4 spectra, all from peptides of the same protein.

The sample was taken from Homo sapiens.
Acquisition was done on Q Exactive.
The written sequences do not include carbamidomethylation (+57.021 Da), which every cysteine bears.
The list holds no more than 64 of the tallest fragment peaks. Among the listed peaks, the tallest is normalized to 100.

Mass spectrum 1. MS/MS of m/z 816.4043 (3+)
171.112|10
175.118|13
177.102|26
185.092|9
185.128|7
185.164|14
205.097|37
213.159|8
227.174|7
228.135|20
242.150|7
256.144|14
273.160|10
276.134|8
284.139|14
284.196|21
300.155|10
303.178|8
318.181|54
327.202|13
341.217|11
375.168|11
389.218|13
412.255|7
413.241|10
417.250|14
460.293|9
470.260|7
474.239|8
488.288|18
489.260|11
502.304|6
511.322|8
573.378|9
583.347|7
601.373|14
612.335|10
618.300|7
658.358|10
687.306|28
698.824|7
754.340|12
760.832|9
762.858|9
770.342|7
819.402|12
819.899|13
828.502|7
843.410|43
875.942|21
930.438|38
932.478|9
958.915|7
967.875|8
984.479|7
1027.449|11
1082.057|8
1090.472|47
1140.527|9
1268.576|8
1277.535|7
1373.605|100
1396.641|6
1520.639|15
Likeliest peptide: GFLVALVQVM[+15.9949]PWCSPQEWQR (99%)
Peak identities: 175.118 (y_1) | 303.178 (y_2) | 489.260 (y_3) | 618.300 (y_4) | 843.410 (y_6) | 930.438 (y_7) | 1090.472 (y_8) | 1373.605 (y_10) | 687.306 (y_10++) | 1520.639 (y_11) | 760.832 (y_11++) | 205.097 (b_2) | 318.181 (b_3) | 417.250 (b_4) | 488.288 (b_5) | 601.373 (b_6) | 828.502 (b_8) | 177.102 (a_2) | 460.293 (a_5) | 573.378 (a_6) | 171.112 (int VA) | 185.092 (int SP) | 185.128 (int AL) | 185.164 (int LV-CO) | 213.159 (int LV) | 228.135 (int VQ) | 256.144 (int PW-CO) | 284.139 (int PW) | 284.196 (int LVA) | 327.202 (int VQV) | 341.217 (int LVQ) | 375.168 (int QVM[+15.9949]) | 412.255 (int ALVQ) | 474.239 (int VQVM[+15.9949])

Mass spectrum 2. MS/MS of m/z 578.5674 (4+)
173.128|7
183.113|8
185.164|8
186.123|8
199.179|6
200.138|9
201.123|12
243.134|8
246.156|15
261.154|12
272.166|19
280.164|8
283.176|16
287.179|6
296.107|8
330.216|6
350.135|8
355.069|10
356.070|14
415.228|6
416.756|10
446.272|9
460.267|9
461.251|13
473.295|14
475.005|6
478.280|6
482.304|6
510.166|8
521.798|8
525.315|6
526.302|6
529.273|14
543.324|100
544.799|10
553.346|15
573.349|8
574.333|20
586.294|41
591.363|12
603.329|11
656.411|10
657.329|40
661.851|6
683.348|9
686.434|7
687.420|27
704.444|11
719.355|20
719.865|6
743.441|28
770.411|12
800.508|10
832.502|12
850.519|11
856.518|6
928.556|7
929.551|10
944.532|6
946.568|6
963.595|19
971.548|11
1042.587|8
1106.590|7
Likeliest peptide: QVIHLILECYADLSLPGKNK (99%)
Peak identities: 261.154 (y_2) | 446.272 (y_4) | 543.324 (y_5) | 272.166 (y_5++) | 656.411 (y_6) | 743.441 (y_7) | 856.518 (y_8) | 971.548 (y_9) | 1042.587 (y_10) | 521.798 (y_10++) | 603.329 (y_11++) | 683.348 (y_12++) | 478.280 (b_4) | 591.363 (b_5) | 704.444 (b_6) | 946.568 (b_8) | 1106.590 (b_9) | 526.302 (y_5-NH3) | 460.267 (b_4-H2O) | 461.251 (b_4-NH3) | 573.349 (b_5-H2O) | 287.179 (b_5-H2O++) | 686.434 (b_6-H2O) | 687.420 (b_6-NH3) | 800.508 (b_7-NH3) | 928.556 (b_8-H2O) | 929.551 (b_8-NH3) | 544.799 (b_9-H2O++) | 661.851 (b_11-H2O++) | 719.355 (b_12-H2O++) | 719.865 (b_12-NH3++) | 200.138 (a_2) | 173.128 (int LS-CO) | 183.113 (int LS-H2O) | 186.123 (int GK) | 201.123 (int LS) | 243.134 (int LE) | 283.176 (int PGK) | 350.135 (int YAD) | 510.166 (int CYAD)

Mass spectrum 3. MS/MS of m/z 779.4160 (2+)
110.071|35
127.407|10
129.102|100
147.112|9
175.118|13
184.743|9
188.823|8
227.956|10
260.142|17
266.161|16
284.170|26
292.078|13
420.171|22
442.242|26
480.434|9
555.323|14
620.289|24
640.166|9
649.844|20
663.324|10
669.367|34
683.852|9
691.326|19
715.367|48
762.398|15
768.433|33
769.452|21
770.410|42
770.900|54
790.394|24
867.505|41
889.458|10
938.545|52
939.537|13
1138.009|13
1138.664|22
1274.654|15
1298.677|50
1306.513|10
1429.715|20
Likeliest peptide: KMCSLAVVNLGTHK (99%)
Peak identities: 147.112 (y_1) | 284.170 (y_2) | 442.242 (y_4) | 555.323 (y_5) | 669.367 (y_6) | 768.433 (y_7) | 867.505 (y_8) | 938.545 (y_9) | 1138.664 (y_11) | 1298.677 (y_12) | 649.844 (y_12++) | 1429.715 (y_13) | 715.367 (y_13++) | 260.142 (b_2) | 420.171 (b_3) | 620.289 (b_5) | 691.326 (b_6) | 790.394 (b_7) | 889.458 (b_8) | 1274.654 (b_12) | 129.102 (y_1-H2O) | 266.161 (y_2-H2O) | 663.324 (a_6) | 762.398 (a_7) | 770.410 (prec-H2O++) | 770.900 (prec-NH3++) | 292.078 (int MC) | 110.071 (Imm-H) | 939.537 (y_9 iso1)

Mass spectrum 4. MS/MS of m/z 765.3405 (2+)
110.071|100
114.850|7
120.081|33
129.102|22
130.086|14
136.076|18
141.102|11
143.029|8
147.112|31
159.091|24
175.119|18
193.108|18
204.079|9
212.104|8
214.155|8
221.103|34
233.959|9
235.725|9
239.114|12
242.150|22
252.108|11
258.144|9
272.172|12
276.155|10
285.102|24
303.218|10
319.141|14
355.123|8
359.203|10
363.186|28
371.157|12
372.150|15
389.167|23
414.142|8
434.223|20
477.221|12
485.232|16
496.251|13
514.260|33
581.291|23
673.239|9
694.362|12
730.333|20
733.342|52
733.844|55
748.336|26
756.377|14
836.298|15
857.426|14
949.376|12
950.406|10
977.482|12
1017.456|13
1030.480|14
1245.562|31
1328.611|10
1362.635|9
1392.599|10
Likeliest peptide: HM[+15.9949]EVCYIFASEK (99%)
Peak identities: 147.112 (y_1) | 276.155 (y_2) | 363.186 (y_3) | 434.223 (y_4) | 581.291 (y_5) | 694.362 (y_6) | 857.426 (y_7) | 1017.456 (y_8) | 1245.562 (y_10) | 1392.599 (y_11) | 285.102 (b_2) | 414.142 (b_3) | 673.239 (b_5) | 836.298 (b_6) | 949.376 (b_7) | 129.102 (y_1-H2O) | 130.086 (y_1-NH3) | 258.144 (y_2-H2O) | 1328.611 (y_11-CH4SO) | 221.103 (b_2-CH4SO) | 733.342 (prec-CH4SO++) | 110.071 (Imm-H) | 120.081 (Imm-F) | 136.076 (Imm-Y) | 733.844 (prec-CH4SO++ iso1)

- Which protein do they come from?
  Gem-associated protein 4 (GEMIN4, P57678).

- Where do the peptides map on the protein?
  HMEVCYIFASEK (418-429), QVIHLILECYADLSLPGKNK (478-497), KMCSLAVVNLGTHK (563-576), GFLVALVQVMPWCSPQEWQR (852-871).

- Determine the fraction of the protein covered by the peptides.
  6% (66 of 1058 residues).